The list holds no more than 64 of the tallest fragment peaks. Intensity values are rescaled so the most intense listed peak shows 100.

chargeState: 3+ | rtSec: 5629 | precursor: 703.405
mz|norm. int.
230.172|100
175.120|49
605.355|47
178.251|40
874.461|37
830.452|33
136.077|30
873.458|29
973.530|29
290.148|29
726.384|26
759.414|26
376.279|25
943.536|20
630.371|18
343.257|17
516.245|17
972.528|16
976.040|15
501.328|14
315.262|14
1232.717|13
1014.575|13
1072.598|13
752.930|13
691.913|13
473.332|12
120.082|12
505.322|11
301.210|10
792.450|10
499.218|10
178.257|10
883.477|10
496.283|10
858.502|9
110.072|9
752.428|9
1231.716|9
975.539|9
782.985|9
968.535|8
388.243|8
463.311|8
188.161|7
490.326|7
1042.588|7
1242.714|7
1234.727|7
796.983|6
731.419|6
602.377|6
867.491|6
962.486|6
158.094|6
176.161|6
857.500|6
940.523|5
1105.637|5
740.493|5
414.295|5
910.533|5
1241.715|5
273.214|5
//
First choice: (+229.16)-IFDVYTGK(+229.16)PIPEDR (confidence 0.99)
Mods: a TMT 6/10/11-plex tag on the N-terminus and a TMT 6/10/11-plex tag on K8 | Bond coverage: 9 of 13 | Protein match: Phenylalanine--tRNA ligase beta subunit (pheT, B8G0L9) | Species: Desulfitobacterium hafniense | Neutral mass: 2107.193 Da | Termini: one end was not made by the enzyme
Fragment annotation: 120.08 immonium F, 136.08 immonium Y, 158.09 y1-NH3, 175.12 y1, 230.17 intact tag, 290.15 y2, 315.26 a1, 343.26 b1, 490.33 b2, 499.22 y4-NH3, 516.25 y4, 605.36 b3, 691.91 b8++, 726.38 y6, 752.43 y11++, 752.93 y11++ 13C, 796.98 b10++, 867.49 b5, 883.48 y13++, 968.54 b6, 1241.72 y9, 1242.71 y9 13C

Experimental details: The biological source of the sample is Desulfitobacterium hafniense DCB-2. The peptides result from digestion with trypsin. Fragmentation by HCD; spectra measured on Orbitrap Fusion Lumos.